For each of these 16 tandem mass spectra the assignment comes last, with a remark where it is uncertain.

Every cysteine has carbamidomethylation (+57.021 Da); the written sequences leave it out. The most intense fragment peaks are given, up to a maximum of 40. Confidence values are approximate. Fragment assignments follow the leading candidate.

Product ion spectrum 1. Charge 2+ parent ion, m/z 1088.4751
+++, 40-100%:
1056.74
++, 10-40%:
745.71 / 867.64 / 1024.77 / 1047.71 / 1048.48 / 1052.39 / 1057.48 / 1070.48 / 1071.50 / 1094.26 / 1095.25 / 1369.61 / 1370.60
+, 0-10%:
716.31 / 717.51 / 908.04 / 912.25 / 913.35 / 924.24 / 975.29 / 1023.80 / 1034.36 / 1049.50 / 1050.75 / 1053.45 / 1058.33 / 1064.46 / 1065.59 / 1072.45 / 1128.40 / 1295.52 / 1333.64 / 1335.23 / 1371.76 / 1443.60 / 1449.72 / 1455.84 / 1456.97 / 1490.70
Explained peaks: b(7)-H2O (716.31); b(10) (1048.48); b(10) iso1 (1049.50); y(8) (1057.48); y(8) iso1 (1058.33); y(9) (1128.40)
Assignment: [Acetyl]-SVGEFTASNIAM[Oxidation]DM[Oxidation]DEKEK
Match probability: 60%
Next best: none

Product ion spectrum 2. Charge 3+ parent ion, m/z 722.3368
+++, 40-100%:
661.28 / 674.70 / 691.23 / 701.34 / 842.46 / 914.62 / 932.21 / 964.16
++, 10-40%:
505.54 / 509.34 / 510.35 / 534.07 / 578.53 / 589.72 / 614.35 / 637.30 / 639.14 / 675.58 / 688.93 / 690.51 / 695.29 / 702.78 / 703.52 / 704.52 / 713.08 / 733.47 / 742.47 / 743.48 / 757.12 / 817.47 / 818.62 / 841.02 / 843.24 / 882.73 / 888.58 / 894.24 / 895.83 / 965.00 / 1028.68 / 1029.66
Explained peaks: y(17)^3 (688.93); b(12)^2 (703.52); y(6)-H2O (742.47); y(14)^2 (841.02); y(15)^2 (914.62); b(8) (932.21); y(16)^2 (964.16)
Assignment: THVM[Oxidation]MTNTLNDMSDLNRR
Match probability: 60%
Next best: THVMMTNTLNDM[Oxidation]SDLNRR 15%; THVMM[Oxidation]TNTLNDMSDLNRR 15%

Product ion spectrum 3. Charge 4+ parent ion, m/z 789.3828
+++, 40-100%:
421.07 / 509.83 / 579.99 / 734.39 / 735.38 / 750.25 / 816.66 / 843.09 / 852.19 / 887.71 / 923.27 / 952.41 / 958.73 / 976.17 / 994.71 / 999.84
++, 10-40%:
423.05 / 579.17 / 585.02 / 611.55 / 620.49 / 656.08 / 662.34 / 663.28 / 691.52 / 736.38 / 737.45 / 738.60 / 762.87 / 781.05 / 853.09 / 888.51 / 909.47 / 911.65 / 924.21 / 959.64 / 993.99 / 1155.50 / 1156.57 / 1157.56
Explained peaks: b(13)^2 (585.02); b(14)^2 (620.49); b(15)^2 (656.08); b(16)^2 (691.52); b(18)^2 (762.87); y(14)^2 (781.05); y(15)^2 (816.66); y(26)^3 or y(16)-H2O^2 (843.09); y(16)^2 (852.19); y(17)^2 (887.71); y(28)^3 or b(10)-NH3 (909.47); y(18)^2 (923.27); y(29)^3 (952.41); y(19)^2 (958.73); y(30)^3 (976.17); y(20)^2 (993.99); y(31)^3 (999.84)
Assignment: SAAAEAKPEANGAAAAAAATEAKPAEDEKEGEK
Match probability: 90%
Next best: none
Chemical formula: C130H212N38O53
Calculated mass: 3153.5062 Da
Precursor mass error: -1.3 ppm
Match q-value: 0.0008

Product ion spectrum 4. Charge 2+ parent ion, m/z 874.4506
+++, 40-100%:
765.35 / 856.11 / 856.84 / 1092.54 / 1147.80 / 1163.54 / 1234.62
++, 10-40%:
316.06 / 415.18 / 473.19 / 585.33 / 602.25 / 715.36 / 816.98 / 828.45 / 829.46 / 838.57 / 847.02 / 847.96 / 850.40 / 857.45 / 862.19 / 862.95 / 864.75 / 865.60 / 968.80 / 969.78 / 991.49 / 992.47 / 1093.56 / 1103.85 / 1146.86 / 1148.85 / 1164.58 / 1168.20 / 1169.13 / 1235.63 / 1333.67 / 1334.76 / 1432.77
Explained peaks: b(2) (316.06); b(3) (415.18); y(5) (473.19); b(5) (585.33); y(6) (602.25); y(7) (715.36); y(8) (828.45); y(8) iso1 (829.46); precursor-H2O^2 (865.60); y(9) (991.49); y(9) iso1 (992.47); y(10) (1092.54); y(10) iso1 (1093.56); y(11) (1163.54); y(11) iso1 (1164.58); y(12) (1234.62); y(12) iso1 (1235.63); y(13) (1333.67); y(13) iso1 (1334.76); y(14) (1432.77)
Assignment: WEVVAATYLLEDGPGK
Match probability: 99%
Next best: none
Chemical formula: C81H122N18O25
Calculated mass: 1746.8829 Da
Precursor mass error: +2.2 ppm
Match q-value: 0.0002

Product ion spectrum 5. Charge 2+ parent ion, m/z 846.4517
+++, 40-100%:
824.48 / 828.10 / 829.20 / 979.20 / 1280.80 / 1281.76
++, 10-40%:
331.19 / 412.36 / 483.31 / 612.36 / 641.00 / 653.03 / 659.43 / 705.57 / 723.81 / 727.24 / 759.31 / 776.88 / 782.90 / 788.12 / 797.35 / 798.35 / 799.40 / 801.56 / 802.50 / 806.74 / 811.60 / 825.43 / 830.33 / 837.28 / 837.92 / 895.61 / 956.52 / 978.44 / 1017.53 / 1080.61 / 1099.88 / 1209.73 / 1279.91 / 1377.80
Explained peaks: b(5) (412.36); y(5) (483.31); y(6) (612.36); y(12)^2 (641.00); y(14)^2 or y(7) (727.24); precursor-H2O^2 (837.28); y(9) (956.52); b(11) (1080.61); b(12) (1209.73); y(12) (1280.80); y(12) iso1 (1281.76); b(14) (1377.80)
Assignment: APAATPQVTKDEPAPAK
Match probability: 90%
Next best: none
Chemical formula: C74H122N20O25
Calculated mass: 1690.8890 Da
Precursor mass error: -0.1 ppm
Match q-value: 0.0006

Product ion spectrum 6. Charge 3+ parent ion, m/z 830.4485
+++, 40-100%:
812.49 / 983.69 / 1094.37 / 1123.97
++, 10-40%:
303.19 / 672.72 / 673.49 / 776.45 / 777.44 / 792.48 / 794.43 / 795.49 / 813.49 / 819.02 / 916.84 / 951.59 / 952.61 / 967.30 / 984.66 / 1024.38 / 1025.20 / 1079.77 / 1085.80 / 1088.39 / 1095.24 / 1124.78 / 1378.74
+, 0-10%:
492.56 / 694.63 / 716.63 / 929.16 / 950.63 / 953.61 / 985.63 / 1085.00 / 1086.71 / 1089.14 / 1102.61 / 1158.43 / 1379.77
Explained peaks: y(2) (303.19); y(8)^2 (492.56); y(11)^2 (694.63); y(20)^3 (792.48); y(15)^2 (916.84); y(16)^2 (967.30); y(8) (983.69); y(8) iso1 (984.66); y(17)^2 (1024.38); y(18)^2 (1088.39); b(19)^2 (1094.37); b(10) (1102.61); y(19)^2 (1123.97); b(20)^2 (1158.43); b(12) (1378.74); b(12) iso1 (1379.77)
Assignment: DKAQNTTTLEFEKPLLELDKR
Match probability: 99%
Next best: none
Chemical formula: C109H181N29O37
Calculated mass: 2488.3173 Da
Precursor mass error: +2.5 ppm
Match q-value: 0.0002

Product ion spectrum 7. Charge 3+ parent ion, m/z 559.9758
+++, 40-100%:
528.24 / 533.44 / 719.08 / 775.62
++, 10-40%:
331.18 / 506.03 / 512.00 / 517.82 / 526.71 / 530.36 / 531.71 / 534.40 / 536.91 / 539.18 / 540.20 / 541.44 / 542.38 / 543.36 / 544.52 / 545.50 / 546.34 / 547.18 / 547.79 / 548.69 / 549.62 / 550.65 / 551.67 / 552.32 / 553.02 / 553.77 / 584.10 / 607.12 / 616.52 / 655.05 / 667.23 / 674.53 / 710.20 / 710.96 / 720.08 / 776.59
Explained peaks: y(2) (331.18); b(11)^2 (552.32); y(10)^2 (584.10); y(12)^2 (655.05); b(13)^2 (674.53); y(13)^2 (719.08); y(14)^2 (775.62)
Assignment: KLQAAALHAQAEDRR
Match probability: 95%
Next best: none
Chemical formula: C70H120N26O22
Calculated mass: 1676.9070 Da
Precursor mass error: -0.9 ppm
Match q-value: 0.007

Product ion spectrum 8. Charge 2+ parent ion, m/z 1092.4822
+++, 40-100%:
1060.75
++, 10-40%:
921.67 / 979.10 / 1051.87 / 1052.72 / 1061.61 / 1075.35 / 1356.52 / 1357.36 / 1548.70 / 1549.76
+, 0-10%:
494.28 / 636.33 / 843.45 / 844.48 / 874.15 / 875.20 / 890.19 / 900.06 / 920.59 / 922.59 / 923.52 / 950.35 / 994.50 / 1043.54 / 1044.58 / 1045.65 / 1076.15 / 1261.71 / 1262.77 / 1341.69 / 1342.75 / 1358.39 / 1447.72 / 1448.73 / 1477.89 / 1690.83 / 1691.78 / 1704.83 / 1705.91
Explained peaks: y(4) (494.28); b(6) (636.33); y(7) (843.45); y(7) iso1 (844.48); y(17)^2 (921.67); b(9) (923.52); y(18)^2 (979.10); b(10) (994.50); y(9) (1043.54); y(9) iso1 (1044.58); y(11) (1261.71); y(11) iso1 (1262.77); b(13) (1341.69); y(13) (1447.72); y(14) (1548.70); y(14) iso1 (1549.76); b(16) (1690.83); b(16) iso1 (1691.78); y(16) (1704.83); y(16) iso1 (1705.91)
Assignment: NLDHGVTGEAM[Oxidation]AESFDAFEK
Match probability: 99%
Next best: none
Chemical formula: C93H138N24O35S
Calculated mass: 2182.9477 Da
Precursor mass error: +1.0 ppm
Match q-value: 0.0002

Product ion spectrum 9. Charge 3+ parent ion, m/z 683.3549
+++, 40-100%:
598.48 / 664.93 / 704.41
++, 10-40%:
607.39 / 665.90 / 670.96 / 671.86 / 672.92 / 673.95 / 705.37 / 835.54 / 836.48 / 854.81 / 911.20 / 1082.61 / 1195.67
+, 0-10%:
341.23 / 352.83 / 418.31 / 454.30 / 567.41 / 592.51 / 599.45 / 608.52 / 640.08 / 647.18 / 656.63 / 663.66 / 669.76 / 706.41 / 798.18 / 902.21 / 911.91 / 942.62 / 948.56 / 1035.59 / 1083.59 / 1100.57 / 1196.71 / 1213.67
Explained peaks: b(3) (341.23); y(6)^2 (352.83); y(7)^2 (418.31); b(4) (454.30); b(5) (567.41); b(11)-H2O^2 (598.48); y(5) or b(11)^2 (607.39); y(6) (704.41); y(6) iso1 (705.37); y(14)^2 (798.18); y(7) (835.54); y(7) iso1 (836.48); y(15)^2 (854.81); y(16)^2 (911.20); y(8) (948.56); y(9) (1035.59); b(10)-H2O (1082.61); b(10) (1100.57); b(11)-H2O (1195.67); b(11)-H2O iso1 (1196.71); b(11) (1213.67)
Assignment: NLLLIDEMASLMPITDMK
Match probability: 99%
Next best: none
Chemical formula: C89H154N20O28S3
Calculated mass: 2047.0404 Da
Precursor mass error: +1.2 ppm
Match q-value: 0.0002

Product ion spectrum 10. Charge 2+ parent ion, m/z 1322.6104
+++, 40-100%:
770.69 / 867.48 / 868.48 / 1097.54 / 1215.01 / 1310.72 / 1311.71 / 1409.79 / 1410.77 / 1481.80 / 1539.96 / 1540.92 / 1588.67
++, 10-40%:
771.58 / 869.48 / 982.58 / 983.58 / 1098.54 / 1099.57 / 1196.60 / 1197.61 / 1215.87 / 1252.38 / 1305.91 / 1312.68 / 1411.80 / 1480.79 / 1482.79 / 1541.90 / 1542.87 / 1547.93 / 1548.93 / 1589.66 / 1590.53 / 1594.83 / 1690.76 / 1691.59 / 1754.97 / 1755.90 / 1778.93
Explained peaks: y(7) (867.48); y(7) iso1 (868.48); y(8) (982.58); y(8) iso1 (983.58); y(9) (1097.54); y(9) iso1 (1098.54); y(10) (1196.60); y(11) (1310.72); y(11) iso1 (1311.71); y(12) (1409.79); y(13) (1480.79); b(14) (1547.93); b(14) iso1 (1548.93)
Assignment: LLNDYSNACLAVNVDDPESFTMR
Match probability: 90%
Next best: none
Chemical formula: C112H174N30O40S2
Calculated mass: 2643.1945 Da
Precursor mass error: +4.4 ppm
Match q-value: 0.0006

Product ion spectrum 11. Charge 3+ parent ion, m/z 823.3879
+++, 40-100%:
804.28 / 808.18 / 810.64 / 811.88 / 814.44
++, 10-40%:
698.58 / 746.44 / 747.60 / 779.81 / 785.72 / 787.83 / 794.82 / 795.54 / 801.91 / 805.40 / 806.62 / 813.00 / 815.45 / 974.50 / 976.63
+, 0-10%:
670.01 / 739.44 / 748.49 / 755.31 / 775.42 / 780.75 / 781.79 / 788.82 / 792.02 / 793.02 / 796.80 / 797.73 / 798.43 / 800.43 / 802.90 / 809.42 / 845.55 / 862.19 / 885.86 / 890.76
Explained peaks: b(11)^2 (670.01); b(12)^2 or b(6) (698.58); y(7) (746.44); y(8) (845.55); b(15)^2 (862.19); y(9) (974.50)
Assignment: QQQGQQQQQQQGVEVGAQGEER
Match probability: 60%
Next best: none

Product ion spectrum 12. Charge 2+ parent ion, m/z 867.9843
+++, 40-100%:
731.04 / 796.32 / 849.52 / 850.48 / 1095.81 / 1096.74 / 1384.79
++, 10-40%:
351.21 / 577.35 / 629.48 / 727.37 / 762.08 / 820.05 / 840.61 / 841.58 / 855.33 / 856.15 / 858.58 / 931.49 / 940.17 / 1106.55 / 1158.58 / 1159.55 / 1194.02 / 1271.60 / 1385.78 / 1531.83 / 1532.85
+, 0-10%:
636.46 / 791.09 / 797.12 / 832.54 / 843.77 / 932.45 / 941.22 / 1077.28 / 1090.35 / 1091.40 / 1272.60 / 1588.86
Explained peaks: y(3) (351.21); y(5) (577.35); b(5) (629.48); b(11)^2 (636.46); y(13)^2 (762.08); y(10) (1106.55); b(10) (1158.58); b(10) iso1 (1159.55); b(11) (1271.60); b(11) iso1 (1272.60); b(12) (1384.79); b(12) iso1 (1385.78); b(13) (1531.83); b(13) iso1 (1532.85); b(14) (1588.86)
Assignment: IVFIRPGMEDLIFGK
Match probability: 99%
Next best: none
Chemical formula: C82H131N19O20S
Calculated mass: 1733.9538 Da
Precursor mass error: +0.1 ppm
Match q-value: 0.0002

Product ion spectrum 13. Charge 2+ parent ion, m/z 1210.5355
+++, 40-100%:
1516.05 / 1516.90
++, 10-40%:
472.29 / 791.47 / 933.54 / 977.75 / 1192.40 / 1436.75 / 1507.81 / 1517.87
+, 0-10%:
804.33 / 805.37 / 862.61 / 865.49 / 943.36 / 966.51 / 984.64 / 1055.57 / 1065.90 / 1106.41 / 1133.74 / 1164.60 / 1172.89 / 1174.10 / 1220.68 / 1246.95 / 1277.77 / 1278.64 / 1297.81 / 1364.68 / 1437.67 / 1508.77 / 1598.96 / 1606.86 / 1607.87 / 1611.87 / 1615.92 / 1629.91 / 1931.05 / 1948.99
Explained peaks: y(4) (472.29); y(7) (791.47); y(16)^2 (804.33); y(8) (862.61); y(9) (933.54); b(13)-H2O (966.51); b(13) (984.64); y(11) (1133.74); y(12) (1220.68); y(14) (1436.75); y(14) iso1 (1437.67); y(15) (1507.81); y(15) iso1 (1508.77); y(16) (1606.86); y(16) iso1 (1607.87); b(20)-H2O (1611.87); b(20) (1629.91); b(23)-H2O (1931.05); b(23) (1948.99)
Assignment: GGGGGSSGPAEVASESAEAASTMPAER
Match probability: 90%
Next best: none
Chemical formula: C95H154N30O42S
Calculated mass: 2419.0558 Da
Precursor mass error: +0.3 ppm
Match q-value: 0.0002

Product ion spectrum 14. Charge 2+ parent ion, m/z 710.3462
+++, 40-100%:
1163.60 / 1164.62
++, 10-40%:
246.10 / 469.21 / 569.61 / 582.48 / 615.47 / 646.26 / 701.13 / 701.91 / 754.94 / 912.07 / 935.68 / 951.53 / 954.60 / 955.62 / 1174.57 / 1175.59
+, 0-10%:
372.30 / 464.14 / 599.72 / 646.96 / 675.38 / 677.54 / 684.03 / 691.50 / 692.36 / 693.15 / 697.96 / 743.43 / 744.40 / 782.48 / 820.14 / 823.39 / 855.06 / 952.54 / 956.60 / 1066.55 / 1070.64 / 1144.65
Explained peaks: y(2) (246.10); b(5) (469.21); y(11)^2 (582.48); y(12)^2 (646.26); y(6)-NH3 (691.50); precursor-H2O^2 (701.13); y(7) (823.39); y(9) (951.53); y(9) iso1 (952.54); y(10) (1066.55); y(11) (1163.60); y(11) iso1 (1164.62); b(12) (1174.57); b(12) iso1 (1175.59)
Assignment: AGKPDGADFSLDAR
Match probability: 90%
Next best: none
Chemical formula: C60H94N18O22
Calculated mass: 1418.6790 Da
Precursor mass error: -0.8 ppm
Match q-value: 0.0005

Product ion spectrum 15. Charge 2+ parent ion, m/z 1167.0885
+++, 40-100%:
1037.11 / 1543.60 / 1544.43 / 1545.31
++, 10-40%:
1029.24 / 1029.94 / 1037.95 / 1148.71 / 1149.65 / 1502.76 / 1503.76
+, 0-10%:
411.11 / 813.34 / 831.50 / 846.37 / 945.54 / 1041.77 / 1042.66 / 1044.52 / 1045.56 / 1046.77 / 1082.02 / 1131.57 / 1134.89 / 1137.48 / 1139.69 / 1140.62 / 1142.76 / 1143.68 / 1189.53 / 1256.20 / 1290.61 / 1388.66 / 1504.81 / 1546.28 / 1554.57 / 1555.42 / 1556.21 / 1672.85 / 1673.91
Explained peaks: b(10)-H2O (813.34); b(10) (831.50); y(7) (846.37); y(8) (945.54); y(9) (1044.52); y(9) iso1 (1045.56); y(21)^2 (1082.02); y(10) (1143.68); y(11) (1290.61); y(13) (1502.76); y(13) iso1 (1503.76); y(15) (1672.85); y(15) iso1 (1673.91)
Assignment: GIAGGM[Oxidation]SAGLPDFVVVNLDDLEK
Match probability: 90%
Next best: none
Chemical formula: C102H165N25O35S
Calculated mass: 2332.1621 Da
Precursor mass error: +0.2 ppm
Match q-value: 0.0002

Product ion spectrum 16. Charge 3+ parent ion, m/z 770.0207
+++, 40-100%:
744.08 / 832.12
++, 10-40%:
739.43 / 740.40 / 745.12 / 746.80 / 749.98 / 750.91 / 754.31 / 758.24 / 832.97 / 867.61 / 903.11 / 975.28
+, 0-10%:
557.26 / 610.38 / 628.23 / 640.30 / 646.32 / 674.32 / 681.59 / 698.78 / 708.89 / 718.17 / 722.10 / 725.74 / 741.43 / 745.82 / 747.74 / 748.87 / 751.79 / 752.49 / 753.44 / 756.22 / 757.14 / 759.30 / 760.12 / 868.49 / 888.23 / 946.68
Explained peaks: b(8)-H2O (557.26); b(9)-H2O (628.23); b(9) (646.32); y(17)^2 (832.12); y(18)^2 (867.61); y(19)^2 (903.11); y(20)^2 (946.68); y(21)^2 (975.28)
Assignment: SGAGSGSAAPMSPAGHHSSSAAAAQR
Match probability: 90%
Next best: none
Chemical formula: C91H146N34O35S
Calculated mass: 2307.0411 Da
Precursor mass error: -0.3 ppm
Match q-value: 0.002

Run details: organism=Chlamydomonas reinhardtii. Enzyme used for proteolysis: trypsin. Fragments were measured at unit resolution, so match them within 0.5 m/z.